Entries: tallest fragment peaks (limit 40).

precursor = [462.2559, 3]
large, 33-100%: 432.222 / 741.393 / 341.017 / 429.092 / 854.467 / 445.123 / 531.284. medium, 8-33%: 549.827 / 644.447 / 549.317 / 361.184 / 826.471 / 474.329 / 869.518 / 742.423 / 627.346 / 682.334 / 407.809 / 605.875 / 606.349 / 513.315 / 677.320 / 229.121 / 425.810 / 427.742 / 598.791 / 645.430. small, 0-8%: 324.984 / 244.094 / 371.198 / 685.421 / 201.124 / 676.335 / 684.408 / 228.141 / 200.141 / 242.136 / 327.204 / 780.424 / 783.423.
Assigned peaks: 361.184: y3; 432.222: y4; 531.284: y5; 627.346: b5; 741.393: b6; 371.198: b6^2+; 854.467: b7; 427.742: b7^2+; 327.204: internal-NLV
Leading candidate: VRELENLVAGER 0.90
Formula: C58H101N19O20
Calculated monoisotopic mass: 1383.7470 Da
Intensity explained: 40%
Protein match: Lamin B2 (lmnb2, A0A8C7PJQ5)
Order not fixed by the main ion series: V1-E5, G10-R12

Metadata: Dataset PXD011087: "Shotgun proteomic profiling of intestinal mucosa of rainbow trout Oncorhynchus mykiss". Origin (species): Oncorhynchus mykiss. Sample conditions: material: posterior intestinal mucosa; treatment: mock exposure (sterile tryptic soya broth); time: 3 days post exposure; extract: FASP tryptic digest. The protease used was trypsin. Data acquired on TripleTOF 5600.